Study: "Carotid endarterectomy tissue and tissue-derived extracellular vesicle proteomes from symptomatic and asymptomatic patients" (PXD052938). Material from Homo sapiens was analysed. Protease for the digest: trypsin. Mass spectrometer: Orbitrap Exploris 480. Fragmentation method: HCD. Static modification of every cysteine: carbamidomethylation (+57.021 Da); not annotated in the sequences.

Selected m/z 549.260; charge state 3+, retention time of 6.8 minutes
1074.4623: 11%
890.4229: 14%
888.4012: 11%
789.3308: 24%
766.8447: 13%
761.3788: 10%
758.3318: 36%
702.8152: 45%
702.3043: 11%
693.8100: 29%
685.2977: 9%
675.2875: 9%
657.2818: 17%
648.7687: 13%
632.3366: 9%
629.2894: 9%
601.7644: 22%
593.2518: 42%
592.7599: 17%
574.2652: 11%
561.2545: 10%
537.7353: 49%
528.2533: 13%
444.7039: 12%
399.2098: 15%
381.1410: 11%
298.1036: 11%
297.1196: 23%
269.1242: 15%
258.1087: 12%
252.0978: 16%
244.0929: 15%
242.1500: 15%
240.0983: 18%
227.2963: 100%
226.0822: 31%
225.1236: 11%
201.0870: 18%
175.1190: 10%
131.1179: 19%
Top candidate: LQEQQEEEEEARK
Certainty: 0.99
Modifications: none
Elemental formula: C66H108N20O29
Calculated monoisotopic mass: 1644.7591 Da
Bond coverage: 6 of 12
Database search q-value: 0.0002
From protein: Myosin-10 (MYH10, P35580)
Precursor neutral mass: 1644.758 Da
Peak assignments:
m/z 225.1236: b2-NH3+
m/z 242.1500: b2+
m/z 574.2652: y9++
m/z 629.2894: y10-H2O++
m/z 632.3366: y5+
m/z 693.8100: y11-H2O++
m/z 702.8152: y11++
m/z 758.3318: y12-NH3++
m/z 761.3788: y6+
m/z 766.8447: y12++
m/z 890.4229: y7+